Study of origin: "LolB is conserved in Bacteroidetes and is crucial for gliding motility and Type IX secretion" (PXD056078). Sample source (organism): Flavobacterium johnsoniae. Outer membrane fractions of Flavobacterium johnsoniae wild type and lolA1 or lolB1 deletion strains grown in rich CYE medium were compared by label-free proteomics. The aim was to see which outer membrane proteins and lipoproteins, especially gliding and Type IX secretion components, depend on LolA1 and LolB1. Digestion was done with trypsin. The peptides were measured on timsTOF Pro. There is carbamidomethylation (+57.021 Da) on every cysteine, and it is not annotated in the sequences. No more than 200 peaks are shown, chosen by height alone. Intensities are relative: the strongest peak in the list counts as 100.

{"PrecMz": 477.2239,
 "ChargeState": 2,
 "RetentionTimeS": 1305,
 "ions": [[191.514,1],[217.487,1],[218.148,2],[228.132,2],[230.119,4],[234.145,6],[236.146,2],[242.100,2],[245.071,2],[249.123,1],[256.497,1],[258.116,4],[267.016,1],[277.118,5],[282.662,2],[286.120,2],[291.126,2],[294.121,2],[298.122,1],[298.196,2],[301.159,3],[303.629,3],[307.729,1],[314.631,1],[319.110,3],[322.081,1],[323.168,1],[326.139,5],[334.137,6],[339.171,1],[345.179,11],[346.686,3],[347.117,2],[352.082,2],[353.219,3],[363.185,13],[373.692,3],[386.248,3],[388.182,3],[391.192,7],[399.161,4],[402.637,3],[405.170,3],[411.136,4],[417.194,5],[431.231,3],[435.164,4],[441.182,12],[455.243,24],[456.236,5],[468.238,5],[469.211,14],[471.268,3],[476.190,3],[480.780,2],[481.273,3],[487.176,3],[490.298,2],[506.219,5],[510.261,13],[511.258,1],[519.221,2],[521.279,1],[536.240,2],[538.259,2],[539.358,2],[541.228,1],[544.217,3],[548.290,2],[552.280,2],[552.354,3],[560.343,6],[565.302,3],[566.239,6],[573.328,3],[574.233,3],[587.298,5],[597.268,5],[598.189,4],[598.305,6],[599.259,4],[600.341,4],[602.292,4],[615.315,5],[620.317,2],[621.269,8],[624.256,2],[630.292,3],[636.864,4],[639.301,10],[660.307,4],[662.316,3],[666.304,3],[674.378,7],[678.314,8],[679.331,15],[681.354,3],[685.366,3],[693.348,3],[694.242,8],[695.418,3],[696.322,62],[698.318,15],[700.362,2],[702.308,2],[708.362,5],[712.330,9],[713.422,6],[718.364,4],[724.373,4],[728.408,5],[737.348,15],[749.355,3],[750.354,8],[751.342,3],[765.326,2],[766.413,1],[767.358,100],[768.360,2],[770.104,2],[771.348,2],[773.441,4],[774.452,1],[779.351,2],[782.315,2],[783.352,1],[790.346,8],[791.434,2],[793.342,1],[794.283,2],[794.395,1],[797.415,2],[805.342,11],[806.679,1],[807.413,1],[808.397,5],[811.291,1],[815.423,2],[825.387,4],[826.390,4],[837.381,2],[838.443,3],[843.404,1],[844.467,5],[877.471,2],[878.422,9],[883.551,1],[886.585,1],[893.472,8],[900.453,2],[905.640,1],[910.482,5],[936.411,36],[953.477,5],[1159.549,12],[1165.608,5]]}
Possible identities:
- WAGEFESK (near certain, 99%)
Calculated mass: 952.4290 Da | Precursor mass error: +4.4 ppm | Backbone bonds with an ion: 6 of 7 | Observed mass: 952.433 Da
Interpreted peaks: y2 at 234.145, y3-18 at 345.179, y3 at 363.185, y4 at 510.261, y5 at 639.301, y6-18 at 678.314, y6 at 696.322, y7-18 at 749.355, y7 at 767.358, y7 isotope at 768.360